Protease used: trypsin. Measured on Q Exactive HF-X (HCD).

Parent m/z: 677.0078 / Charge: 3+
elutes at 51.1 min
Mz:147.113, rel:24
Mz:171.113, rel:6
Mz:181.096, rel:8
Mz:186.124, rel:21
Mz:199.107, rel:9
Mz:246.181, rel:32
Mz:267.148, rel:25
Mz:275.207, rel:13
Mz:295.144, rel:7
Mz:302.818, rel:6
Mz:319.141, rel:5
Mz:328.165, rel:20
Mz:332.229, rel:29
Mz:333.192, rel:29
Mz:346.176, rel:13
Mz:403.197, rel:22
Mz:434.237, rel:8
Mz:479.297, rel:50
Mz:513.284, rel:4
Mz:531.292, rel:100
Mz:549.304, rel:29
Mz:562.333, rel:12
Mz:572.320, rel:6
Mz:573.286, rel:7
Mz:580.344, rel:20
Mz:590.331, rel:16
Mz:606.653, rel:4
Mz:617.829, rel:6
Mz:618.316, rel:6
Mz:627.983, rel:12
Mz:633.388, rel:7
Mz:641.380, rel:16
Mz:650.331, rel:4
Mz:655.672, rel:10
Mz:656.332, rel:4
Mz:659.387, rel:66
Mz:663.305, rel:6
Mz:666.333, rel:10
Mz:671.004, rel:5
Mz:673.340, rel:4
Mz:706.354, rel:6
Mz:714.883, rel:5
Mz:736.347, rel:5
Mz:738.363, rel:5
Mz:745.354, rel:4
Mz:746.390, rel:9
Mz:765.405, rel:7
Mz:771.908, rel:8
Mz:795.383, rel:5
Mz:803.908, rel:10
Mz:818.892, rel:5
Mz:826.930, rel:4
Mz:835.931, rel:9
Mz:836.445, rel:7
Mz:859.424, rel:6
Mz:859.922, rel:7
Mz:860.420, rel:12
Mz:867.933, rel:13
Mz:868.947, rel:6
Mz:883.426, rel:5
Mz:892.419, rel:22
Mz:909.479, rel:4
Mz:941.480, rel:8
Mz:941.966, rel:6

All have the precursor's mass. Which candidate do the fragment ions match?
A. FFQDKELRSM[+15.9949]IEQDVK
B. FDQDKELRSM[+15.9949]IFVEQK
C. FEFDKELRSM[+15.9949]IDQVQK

Choose A, FFQDKELRSM[+15.9949]IEQDVK.

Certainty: firm, 99%
Labelled peaks:
ion	m/z
y1	147.113
y2	246.181
y5	618.316
y10++	617.829
y12++	746.390
y13++	803.908
y14++	867.933
y15++	941.480
y15+++	627.983
b2	295.144
b5	666.333
b11++	706.354
b14++	892.419
b15++	941.966
y7-H2O	860.420
y11-H2O++	673.340
y13-CH4SO++	771.908
y13-NH3++	795.383
y14-NH3++	859.424
y15-CH4SO++	909.479
b14-H2O++	883.426
a2	267.148
precursor-CH4SO+++	655.672
precursor-H2O+++	671.004
y14-NH3++ isotope	859.922